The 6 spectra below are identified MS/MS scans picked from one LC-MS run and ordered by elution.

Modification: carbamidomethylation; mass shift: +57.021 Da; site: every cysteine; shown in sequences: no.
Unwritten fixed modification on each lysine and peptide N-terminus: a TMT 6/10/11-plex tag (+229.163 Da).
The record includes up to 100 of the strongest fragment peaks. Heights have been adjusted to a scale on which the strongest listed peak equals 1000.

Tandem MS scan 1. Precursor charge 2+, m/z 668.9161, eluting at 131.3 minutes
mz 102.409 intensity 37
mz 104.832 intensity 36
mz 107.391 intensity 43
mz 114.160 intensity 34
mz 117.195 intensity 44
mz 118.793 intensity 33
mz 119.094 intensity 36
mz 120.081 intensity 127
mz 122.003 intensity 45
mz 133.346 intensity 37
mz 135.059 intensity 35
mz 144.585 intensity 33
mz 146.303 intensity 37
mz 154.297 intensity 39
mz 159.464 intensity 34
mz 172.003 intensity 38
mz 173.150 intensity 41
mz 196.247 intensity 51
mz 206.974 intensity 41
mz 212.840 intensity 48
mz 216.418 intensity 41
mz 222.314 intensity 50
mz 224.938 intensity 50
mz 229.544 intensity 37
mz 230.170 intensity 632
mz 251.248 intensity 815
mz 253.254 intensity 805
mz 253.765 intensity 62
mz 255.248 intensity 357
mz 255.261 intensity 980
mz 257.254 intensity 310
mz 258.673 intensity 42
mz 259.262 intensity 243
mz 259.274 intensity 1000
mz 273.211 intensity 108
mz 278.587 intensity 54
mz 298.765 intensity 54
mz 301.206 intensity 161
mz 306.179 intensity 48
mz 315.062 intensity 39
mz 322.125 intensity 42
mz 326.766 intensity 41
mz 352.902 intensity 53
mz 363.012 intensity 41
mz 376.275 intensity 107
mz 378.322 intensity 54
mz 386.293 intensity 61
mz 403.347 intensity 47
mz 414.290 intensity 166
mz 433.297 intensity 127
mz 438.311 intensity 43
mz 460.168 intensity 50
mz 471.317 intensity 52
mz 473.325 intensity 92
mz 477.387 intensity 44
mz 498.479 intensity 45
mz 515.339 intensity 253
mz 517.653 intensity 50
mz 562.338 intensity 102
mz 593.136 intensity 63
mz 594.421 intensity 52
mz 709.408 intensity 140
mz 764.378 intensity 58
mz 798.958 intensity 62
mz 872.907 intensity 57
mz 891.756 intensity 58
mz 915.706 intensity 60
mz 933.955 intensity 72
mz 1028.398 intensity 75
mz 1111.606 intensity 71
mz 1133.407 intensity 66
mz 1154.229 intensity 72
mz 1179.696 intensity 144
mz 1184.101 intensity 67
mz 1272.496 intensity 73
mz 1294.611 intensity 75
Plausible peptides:
1. ALTIFEGK - 90%
Molecular formula: C57[13C]8H107N11[15N]2O16 | Share of listed intensity explained: 21% | Precursor neutral mass: 1335.818 Da
Ion assignments: 120.081 imm. F, 230.170 tag ion, 273.211 a1, 301.206 b1, 376.275 y1, 386.293 a2, 414.290 b2, 433.297 y2, 515.339 b3, 562.338 y3, 709.408 y4

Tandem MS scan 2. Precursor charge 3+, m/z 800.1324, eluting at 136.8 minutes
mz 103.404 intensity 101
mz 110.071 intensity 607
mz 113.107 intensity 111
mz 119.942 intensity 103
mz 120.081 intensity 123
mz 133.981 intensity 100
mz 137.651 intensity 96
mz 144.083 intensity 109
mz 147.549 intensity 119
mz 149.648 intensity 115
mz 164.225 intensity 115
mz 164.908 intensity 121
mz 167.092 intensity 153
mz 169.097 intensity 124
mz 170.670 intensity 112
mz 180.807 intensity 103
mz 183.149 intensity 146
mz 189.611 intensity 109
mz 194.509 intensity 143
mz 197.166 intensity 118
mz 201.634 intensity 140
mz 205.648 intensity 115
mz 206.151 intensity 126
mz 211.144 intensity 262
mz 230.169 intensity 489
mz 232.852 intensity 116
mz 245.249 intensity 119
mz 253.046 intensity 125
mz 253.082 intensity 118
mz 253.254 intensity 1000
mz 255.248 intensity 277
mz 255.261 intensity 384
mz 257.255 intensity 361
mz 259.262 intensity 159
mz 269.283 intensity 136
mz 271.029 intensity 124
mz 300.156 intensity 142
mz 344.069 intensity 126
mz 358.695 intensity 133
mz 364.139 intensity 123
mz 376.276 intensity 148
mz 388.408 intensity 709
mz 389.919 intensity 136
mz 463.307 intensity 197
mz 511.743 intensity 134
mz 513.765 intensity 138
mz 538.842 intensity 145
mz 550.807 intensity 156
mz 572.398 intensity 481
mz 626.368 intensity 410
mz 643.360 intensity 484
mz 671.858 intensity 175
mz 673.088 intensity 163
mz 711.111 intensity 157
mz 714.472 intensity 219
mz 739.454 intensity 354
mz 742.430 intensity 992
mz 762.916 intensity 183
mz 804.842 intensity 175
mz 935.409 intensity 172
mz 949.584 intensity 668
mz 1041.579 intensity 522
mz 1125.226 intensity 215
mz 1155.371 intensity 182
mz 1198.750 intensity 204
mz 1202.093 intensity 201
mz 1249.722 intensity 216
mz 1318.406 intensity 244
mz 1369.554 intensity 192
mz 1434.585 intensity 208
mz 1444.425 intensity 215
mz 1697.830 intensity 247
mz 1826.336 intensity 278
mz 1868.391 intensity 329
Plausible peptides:
1. GTSPAVLEGIASHPILYSK - 90%
Molecular formula: C104[13C]8H182N24[15N]2O31 | Share of listed intensity explained: 29% | Precursor neutral mass: 2397.375 Da
Ion assignments: 110.071 imm. H, 230.169 tag ion, 300.156 int LEG, 376.276 y1, 463.307 y2, 626.368 y3, 643.360 b5, 739.454 y4, 742.430 b6, 949.584 y6, 1041.579 b9

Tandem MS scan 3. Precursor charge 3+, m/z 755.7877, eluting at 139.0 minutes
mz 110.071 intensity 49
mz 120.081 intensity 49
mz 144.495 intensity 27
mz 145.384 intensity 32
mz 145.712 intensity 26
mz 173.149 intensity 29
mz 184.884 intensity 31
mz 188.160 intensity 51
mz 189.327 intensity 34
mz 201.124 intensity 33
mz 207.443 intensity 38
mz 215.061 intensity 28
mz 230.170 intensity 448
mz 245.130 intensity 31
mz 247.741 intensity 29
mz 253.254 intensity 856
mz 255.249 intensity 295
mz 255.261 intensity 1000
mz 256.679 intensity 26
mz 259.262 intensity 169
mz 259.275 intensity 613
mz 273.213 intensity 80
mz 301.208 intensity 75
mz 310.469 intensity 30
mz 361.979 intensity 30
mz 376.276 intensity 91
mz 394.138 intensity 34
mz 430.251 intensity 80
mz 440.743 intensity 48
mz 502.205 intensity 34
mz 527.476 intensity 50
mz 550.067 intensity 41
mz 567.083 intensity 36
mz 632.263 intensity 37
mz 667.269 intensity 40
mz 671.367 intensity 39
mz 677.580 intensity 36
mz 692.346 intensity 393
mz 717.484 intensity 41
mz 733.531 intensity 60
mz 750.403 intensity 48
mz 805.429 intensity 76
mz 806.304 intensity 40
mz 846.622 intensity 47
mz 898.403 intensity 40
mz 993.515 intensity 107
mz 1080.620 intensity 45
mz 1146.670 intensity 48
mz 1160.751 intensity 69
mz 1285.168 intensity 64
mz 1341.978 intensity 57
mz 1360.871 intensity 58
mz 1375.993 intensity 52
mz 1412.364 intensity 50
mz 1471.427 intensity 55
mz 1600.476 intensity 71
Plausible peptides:
1. AEFDLTSLNAQLKK - 99%
Molecular formula: C94[13C]12H176N21[15N]3O29 | Share of listed intensity explained: 25% | Precursor neutral mass: 2264.341 Da
Ion assignments: 120.081 imm. F, 230.170 tag ion, 273.213 a1, 301.208 b1, 376.276 y1, 430.251 b2, 692.346 b4, 733.531 y2, 805.429 b5, 846.622 y3, 993.515 b7

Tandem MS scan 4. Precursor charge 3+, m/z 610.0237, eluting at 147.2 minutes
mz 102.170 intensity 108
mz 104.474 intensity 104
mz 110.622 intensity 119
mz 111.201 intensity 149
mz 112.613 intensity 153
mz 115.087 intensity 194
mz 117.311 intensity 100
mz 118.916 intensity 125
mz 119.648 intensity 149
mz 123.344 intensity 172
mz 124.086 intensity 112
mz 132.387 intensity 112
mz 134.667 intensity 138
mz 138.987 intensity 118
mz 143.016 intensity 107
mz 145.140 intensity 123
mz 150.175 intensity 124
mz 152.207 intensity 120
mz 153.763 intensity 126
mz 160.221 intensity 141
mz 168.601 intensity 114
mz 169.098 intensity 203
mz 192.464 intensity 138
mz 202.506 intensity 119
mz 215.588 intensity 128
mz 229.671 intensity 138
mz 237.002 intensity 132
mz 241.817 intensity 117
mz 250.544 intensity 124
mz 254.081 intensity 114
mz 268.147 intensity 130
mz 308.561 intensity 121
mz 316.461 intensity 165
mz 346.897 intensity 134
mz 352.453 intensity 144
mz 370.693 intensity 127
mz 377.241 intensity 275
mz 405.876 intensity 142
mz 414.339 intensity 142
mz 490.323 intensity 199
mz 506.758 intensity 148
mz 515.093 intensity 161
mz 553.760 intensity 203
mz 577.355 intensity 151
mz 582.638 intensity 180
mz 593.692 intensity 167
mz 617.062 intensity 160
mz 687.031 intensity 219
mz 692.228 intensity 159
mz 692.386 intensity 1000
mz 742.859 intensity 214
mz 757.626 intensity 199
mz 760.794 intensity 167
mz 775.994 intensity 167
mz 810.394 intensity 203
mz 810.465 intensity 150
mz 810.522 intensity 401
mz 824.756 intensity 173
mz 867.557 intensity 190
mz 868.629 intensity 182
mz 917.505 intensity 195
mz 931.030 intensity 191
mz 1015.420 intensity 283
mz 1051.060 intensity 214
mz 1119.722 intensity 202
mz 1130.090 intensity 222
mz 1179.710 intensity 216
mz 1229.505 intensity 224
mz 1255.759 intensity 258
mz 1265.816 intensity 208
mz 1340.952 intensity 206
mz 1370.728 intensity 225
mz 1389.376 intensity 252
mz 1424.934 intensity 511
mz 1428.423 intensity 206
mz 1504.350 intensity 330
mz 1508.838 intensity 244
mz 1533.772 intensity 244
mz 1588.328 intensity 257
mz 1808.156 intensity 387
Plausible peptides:
1. FISDPQTPALLIQR - 90%
Molecular formula: C81[13C]4H139N20[15N]O23 | Share of listed intensity explained: 16% | Precursor neutral mass: 1827.049 Da
Ion assignments: 377.241 b1, 490.323 b2, 577.355 b3, 692.386 b4, 810.522 y7, 917.505 b6, 1508.838 b12-NH3

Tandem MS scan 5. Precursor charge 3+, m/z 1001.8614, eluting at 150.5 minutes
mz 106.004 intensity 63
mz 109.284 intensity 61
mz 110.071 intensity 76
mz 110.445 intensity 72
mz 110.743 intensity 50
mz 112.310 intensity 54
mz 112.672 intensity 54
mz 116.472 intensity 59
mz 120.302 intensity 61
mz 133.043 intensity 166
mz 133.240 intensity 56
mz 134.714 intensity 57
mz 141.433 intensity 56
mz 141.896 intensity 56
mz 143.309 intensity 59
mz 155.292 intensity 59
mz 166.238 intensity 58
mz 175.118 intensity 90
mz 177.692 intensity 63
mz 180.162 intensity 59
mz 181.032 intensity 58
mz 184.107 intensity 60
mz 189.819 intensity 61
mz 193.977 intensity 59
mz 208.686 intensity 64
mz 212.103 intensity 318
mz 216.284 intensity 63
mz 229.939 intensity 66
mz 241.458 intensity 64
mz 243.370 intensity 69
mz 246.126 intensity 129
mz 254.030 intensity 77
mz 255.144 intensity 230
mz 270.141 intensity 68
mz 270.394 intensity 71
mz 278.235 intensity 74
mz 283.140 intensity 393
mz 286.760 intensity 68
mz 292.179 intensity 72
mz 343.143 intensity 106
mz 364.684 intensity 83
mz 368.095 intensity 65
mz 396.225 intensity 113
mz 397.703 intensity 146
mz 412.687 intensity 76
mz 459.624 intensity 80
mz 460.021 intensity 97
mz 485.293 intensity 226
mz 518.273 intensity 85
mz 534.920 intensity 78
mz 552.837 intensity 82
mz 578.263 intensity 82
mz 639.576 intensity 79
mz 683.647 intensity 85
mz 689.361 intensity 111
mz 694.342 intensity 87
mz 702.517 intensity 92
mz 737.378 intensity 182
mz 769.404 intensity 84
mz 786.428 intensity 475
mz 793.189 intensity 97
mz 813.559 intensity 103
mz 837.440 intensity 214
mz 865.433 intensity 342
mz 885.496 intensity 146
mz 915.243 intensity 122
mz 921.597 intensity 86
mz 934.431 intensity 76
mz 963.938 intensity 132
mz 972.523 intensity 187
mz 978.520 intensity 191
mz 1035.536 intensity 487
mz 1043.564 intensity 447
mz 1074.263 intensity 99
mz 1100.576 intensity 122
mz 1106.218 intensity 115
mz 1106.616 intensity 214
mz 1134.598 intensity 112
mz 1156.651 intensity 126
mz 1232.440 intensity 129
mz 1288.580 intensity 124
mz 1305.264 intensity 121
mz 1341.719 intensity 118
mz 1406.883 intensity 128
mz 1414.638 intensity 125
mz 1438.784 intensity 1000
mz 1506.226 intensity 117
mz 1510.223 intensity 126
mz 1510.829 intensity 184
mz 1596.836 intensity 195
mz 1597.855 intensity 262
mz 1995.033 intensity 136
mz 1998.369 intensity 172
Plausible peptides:
1. GPTHDGALGVCISAPGGAIASVPNWTLR - 99%
Molecular formula: C129[13C]4H212N37[15N]O39S | Share of listed intensity explained: 52% | Precursor neutral mass: 3002.562 Da
Ion assignments: 110.071 imm. H, 133.043 imm. C(cam), 175.118 y1, 184.107 int PN-CO, 212.103 int PN, 283.140 int APGG, 396.225 int PGGAI, 397.703 b6^2+, 485.293 b3, 518.273 b9^2+, 689.361 y5, 737.378 b5, 769.404 y6-NH3, 786.428 y6, 837.440 a7, 865.433 b7, 885.496 y7, 972.523 y8, 978.520 b8, 1035.536 b9, 1043.564 y9, 1100.576 b22-H2O^2+, 1106.616 a10, 1134.598 b10, 1156.651 y10, 1341.719 y13, 1438.784 y14, 1596.836 y16

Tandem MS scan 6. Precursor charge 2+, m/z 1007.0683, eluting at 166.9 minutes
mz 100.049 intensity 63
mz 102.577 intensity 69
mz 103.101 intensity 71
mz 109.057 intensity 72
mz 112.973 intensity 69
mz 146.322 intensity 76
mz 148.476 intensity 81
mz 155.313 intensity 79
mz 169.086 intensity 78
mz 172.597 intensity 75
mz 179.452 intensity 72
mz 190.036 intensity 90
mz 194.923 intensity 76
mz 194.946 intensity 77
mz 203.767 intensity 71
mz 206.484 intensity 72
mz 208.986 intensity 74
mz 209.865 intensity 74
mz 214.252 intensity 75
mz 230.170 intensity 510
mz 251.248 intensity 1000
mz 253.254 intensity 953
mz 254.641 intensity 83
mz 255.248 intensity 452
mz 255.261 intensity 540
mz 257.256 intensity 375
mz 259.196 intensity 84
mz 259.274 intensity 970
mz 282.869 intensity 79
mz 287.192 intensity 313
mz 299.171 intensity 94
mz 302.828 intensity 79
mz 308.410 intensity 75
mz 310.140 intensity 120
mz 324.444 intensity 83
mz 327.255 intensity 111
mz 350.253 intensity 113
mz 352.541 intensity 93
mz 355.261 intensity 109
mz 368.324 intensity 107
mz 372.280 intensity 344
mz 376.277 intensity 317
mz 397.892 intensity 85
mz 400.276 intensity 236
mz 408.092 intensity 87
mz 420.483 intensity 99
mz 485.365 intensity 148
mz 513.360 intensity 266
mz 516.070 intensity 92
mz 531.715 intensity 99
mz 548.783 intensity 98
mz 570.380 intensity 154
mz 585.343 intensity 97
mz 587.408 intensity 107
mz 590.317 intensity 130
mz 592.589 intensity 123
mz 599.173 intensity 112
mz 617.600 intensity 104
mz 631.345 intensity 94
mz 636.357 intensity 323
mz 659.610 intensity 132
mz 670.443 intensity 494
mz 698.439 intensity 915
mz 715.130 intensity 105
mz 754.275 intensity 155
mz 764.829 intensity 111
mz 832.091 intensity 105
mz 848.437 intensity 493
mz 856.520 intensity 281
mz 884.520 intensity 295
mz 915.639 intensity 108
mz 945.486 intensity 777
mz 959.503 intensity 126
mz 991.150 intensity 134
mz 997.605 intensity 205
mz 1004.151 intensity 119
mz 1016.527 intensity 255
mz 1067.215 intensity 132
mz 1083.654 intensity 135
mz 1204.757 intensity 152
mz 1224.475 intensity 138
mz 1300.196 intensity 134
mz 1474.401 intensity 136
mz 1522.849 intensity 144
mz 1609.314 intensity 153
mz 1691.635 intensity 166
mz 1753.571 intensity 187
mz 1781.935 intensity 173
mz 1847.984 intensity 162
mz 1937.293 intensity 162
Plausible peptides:
1. GILGQWIAPPDMEK - 99%
Molecular formula: C87[13C]8H151N19[15N]2O24S | Share of listed intensity explained: 38% | Precursor neutral mass: 2012.122 Da
Ion assignments: 230.170 tag ion, 259.196 a1, 287.192 b1, 299.171 int LGQ, 310.140 int PPD, 372.280 a2, 376.277 y1, 400.276 b2, 485.365 a3, 513.360 b3, 570.380 b4, 636.357 y3, 670.443 a5, 698.439 b5, 848.437 y5, 856.520 a6, 884.520 b6, 945.486 y6, 997.605 b7, 1016.527 y7

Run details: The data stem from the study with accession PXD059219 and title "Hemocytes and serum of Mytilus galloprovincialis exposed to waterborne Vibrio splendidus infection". The sample was prepared from Mytilus galloprovincialis. Hemolymph pools centrifuged into hemocytes and serum; urea/thiourea/CHAPS lysis, acetone precipitation, TCEP/IAA, trypsin digestion; TMT-10plex labelling (5 control, 5 infected), high-pH reversed-phase fractionation into 8 fractions; nanoLC-MS/MS on LTQ-Orbitrap Elite. The peptides result from digestion with trypsin. The peptides were measured on LTQ Orbitrap Elite.